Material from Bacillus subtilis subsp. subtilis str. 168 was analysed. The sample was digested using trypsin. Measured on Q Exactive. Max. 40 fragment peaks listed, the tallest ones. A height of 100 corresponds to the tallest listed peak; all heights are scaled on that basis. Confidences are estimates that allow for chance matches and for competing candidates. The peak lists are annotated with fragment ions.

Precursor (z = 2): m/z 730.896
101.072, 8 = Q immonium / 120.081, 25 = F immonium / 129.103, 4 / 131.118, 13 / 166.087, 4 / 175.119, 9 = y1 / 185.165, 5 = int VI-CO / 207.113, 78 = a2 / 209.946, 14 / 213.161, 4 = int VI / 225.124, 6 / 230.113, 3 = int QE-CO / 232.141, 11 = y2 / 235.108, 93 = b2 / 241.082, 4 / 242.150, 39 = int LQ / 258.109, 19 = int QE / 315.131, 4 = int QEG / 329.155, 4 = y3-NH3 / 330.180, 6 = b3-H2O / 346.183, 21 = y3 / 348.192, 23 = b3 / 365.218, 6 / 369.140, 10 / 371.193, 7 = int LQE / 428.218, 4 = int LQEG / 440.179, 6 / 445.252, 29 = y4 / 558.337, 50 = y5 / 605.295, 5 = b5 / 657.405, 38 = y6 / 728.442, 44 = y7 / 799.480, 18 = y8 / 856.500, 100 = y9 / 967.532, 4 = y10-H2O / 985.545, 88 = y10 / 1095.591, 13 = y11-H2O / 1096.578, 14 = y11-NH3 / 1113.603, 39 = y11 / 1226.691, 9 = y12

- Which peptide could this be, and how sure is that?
  SFLQEGAAVIVNGR, probability 0.99

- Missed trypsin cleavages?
  Zero.